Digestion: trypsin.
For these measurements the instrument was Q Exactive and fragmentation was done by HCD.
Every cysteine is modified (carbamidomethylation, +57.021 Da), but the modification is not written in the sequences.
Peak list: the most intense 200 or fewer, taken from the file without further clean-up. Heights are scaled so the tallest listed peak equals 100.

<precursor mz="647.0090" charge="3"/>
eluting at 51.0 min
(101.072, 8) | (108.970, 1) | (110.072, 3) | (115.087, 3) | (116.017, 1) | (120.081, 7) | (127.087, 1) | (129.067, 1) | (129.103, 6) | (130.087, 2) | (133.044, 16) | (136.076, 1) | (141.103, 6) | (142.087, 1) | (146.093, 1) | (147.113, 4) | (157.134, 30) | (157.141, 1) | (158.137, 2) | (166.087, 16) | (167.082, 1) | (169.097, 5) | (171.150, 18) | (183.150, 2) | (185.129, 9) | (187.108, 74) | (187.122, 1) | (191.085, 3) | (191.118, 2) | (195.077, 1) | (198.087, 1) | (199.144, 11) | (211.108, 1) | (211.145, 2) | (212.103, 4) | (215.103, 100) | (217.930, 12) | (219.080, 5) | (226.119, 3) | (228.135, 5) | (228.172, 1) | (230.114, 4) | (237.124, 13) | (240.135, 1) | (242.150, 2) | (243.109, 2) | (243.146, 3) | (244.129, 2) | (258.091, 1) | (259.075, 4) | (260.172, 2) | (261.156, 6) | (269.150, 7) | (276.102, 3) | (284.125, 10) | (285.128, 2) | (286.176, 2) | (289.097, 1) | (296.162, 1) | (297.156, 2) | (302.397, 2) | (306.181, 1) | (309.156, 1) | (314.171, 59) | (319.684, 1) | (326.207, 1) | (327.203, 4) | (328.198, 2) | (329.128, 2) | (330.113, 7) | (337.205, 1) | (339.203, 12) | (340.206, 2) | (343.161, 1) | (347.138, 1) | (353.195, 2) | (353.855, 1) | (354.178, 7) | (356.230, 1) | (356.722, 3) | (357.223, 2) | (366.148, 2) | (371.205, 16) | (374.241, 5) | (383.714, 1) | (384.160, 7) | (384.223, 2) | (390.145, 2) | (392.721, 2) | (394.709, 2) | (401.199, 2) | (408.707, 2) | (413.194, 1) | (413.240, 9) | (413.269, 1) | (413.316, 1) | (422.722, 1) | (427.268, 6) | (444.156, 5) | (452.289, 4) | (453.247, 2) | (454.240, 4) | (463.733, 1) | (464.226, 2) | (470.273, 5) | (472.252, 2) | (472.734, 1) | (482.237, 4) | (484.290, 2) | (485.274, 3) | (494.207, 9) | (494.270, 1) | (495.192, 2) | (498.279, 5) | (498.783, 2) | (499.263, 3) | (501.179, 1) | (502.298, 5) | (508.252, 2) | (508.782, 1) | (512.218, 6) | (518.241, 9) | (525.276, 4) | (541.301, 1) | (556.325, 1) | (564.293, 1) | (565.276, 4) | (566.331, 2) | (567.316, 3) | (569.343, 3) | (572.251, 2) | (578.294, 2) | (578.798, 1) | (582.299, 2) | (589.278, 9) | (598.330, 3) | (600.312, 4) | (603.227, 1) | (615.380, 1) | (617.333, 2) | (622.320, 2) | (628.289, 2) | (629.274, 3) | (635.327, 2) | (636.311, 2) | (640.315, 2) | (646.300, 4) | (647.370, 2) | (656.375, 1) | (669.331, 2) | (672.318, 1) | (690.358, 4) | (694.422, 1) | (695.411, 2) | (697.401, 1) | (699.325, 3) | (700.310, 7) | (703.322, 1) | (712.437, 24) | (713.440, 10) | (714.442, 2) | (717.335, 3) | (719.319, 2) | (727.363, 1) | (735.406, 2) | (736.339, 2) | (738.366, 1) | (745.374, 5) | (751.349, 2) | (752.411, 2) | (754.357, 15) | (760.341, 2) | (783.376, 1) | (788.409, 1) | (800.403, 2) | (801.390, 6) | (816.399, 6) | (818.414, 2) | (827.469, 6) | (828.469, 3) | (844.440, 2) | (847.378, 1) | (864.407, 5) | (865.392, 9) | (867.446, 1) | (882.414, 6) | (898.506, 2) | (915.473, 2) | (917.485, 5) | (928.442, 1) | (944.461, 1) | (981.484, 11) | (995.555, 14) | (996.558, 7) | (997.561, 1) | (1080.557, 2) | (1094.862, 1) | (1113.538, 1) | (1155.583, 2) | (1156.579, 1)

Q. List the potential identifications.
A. AIK(gg)QTQCPADPLQLNK (prob. 0.99)

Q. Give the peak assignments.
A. 101.072 = immonium Q | 129.103 = y1-H2O | 130.087 = y1-NH3 | 133.044 = immonium C(cam) | 147.113 = y1 | 157.134 = a2 | 158.137 = a2 iso1 | 185.129 = b2 | 243.146 = y2-H2O | 244.129 = y2-NH3 | 261.156 = y2 | 319.684 = b5-H2O^2 | 356.230 = y3-H2O | 356.722 = y6^2 | 357.223 = y6^2 iso1 | 374.241 = y3 | 383.714 = b6-H2O^2 | 392.721 = b6^2 | 427.268 = b3 | 463.733 = b7-H2O^2 | 464.226 = b7-NH3^2 | 472.734 = b7^2 | 484.290 = y4-H2O | 485.274 = y4-NH3 | 498.279 = y9^2 | 498.783 = y9^2 iso1 | 502.298 = y4 | 578.294 = y10^2 | 578.798 = y10^2 iso1 | 615.380 = y5 | 656.375 = b5 | 695.411 = y6-NH3 | 712.437 = y6 | 713.440 = y6 iso1 | 714.442 = y6 iso2 | 827.469 = y7 | 828.469 = y7 iso1 | 898.506 = y8 | 944.461 = b7 | 995.555 = y9 | 996.558 = y9 iso1 | 997.561 = y9 iso2 | 1155.583 = y10 | 1156.579 = y10 iso1

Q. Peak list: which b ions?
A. b2, b3, b5, b6 and b7.

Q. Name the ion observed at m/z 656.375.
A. m/z 656.375 is b5: the first 5 residues (AIKQT), charge 1+.